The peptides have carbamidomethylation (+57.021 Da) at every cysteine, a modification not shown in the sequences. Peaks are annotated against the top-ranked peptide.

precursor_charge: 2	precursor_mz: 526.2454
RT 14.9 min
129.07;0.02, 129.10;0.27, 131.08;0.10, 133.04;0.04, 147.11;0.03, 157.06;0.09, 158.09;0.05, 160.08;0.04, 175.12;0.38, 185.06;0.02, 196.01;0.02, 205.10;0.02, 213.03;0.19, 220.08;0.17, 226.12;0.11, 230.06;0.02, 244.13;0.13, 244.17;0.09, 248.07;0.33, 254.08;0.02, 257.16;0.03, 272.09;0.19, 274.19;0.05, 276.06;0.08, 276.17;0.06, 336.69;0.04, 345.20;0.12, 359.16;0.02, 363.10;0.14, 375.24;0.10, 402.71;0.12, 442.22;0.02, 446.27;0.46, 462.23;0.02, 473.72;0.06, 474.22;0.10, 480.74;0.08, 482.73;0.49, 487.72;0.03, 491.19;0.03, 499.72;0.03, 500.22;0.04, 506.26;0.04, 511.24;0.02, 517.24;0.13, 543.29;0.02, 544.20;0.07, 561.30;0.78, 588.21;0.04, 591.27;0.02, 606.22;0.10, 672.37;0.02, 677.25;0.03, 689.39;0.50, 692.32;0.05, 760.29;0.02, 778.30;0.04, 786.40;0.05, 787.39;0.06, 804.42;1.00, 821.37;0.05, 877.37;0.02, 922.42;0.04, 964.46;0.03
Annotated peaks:
y1 +R: 175.12
y2 +V: 274.19
y3 +T: 375.24
y4 +A: 446.27
y5 +D: 561.30
y6 +K: 689.39
y6^2: 345.20
y7 +D: 804.42
y7^2: 402.71
y8 +C: 964.46
y8^2: 482.73
b2 +SC: 248.07
b3 +D: 363.10
b4 +K: 491.19
b5 +D: 606.22
b6 +A: 677.25
b7 +T: 778.30
b8 +V: 877.37
y1-17: 158.09
y2-17: 257.16
y5-18: 543.29
y6-17: 672.37
y6-17^2: 336.69
y7-18: 786.40
y7-17: 787.39
y8-18^2: 473.72
y8-17^2: 474.22
b2-18: 230.06
b5-18: 588.21
b7-18: 760.29
a2: 220.08
prec-18^2: 517.24
DK internal: 244.13
CD internal: 276.06
DKD internal: 359.16
imm. C(cam): 133.04
Potential peptides: {"SCDKDATVR": 0.99}
Modifications: only the fixed ones
Error: -0.2 ppm
Explained intensity: 77%
Bond coverage: 8 of 8
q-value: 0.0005
Protein match: Alpha-2-macroglobulin (LOC127362918, A0A8P4G962)
Protein positions: 466-474
Organism: Dicentrarchus labrax
Neutral mass: 1050.476 Da
Order not shown by the fragments: none

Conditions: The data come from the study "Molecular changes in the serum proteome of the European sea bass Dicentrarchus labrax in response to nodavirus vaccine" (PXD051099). Source organism: Dicentrarchus labrax. Conditions of this sample: material: blood serum. The digesting enzyme was trypsin. Source instrument: Orbitrap Exploris 480.